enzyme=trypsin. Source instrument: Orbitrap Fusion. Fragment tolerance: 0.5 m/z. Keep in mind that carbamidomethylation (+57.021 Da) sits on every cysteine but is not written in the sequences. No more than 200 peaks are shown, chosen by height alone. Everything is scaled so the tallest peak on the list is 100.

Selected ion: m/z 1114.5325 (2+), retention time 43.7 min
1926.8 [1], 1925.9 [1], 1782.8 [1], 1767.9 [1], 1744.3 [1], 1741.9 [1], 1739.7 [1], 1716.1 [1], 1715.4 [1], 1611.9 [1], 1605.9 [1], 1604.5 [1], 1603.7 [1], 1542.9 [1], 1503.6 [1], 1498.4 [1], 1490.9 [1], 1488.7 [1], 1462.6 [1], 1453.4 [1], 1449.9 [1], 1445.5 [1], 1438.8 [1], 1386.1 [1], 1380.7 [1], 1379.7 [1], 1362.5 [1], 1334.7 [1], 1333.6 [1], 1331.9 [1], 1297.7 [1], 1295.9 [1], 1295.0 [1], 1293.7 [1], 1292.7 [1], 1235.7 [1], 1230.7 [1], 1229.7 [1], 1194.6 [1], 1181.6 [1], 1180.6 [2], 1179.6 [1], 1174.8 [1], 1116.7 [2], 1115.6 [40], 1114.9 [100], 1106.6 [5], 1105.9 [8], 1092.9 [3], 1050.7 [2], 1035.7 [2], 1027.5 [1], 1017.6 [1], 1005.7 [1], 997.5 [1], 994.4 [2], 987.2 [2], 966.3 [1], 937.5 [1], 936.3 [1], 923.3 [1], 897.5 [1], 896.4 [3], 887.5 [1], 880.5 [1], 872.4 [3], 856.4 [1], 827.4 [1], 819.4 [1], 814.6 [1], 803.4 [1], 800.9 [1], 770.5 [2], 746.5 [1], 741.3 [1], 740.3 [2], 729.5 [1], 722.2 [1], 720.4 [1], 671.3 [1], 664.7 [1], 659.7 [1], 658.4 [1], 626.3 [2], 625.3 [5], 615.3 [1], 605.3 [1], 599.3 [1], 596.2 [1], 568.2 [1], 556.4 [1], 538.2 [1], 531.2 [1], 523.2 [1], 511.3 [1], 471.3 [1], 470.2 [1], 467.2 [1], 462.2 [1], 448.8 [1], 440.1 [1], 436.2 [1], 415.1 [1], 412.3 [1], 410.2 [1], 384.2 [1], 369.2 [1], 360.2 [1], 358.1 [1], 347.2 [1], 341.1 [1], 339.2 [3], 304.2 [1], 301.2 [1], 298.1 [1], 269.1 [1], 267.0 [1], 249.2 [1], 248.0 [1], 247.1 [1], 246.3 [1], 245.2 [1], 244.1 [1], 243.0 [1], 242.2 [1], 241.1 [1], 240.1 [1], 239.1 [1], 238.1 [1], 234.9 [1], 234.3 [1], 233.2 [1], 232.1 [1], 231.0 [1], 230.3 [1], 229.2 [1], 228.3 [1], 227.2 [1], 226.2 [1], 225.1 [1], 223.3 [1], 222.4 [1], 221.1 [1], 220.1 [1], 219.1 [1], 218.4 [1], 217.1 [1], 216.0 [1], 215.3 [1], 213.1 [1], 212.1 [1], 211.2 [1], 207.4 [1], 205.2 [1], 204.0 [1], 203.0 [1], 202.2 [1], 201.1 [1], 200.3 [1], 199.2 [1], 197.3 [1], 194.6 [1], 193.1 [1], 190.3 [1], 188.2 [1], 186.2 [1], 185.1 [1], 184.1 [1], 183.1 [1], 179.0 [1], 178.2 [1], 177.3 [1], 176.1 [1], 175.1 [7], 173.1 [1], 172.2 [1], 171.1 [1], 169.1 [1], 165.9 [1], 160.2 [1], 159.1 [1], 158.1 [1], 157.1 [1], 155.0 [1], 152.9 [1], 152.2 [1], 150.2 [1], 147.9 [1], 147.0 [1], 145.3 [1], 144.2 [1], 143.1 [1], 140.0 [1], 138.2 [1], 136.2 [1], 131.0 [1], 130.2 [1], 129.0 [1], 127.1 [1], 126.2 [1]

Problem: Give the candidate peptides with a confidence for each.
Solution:
1) ASPLQATYGQTVDRDSAYER 0.99

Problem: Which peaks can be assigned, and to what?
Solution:
175.1  y1
304.2  y2
467.2  y3
538.2  y4
625.3  y5
740.3  y6
896.4  y7
987.2  y17++
1035.7  y18++
159.1  b2
369.2  b4
568.2  b6
1017.6  b10
1488.7  b14
157.1  y1-H2O
994.4  y8-NH3
1194.6  y10-NH3
1379.7  y12-NH3
238.1  b3-H2O
872.4  b9-NH3
228.3  a3
1105.9  precursor-H2O++
626.3  y5 iso1
897.5  y7 iso1
1380.7  y12-NH3 iso1

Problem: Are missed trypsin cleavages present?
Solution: Missed cleavage count: 1; located after R14.

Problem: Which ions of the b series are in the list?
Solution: b2, b4, b6, b10 and b14.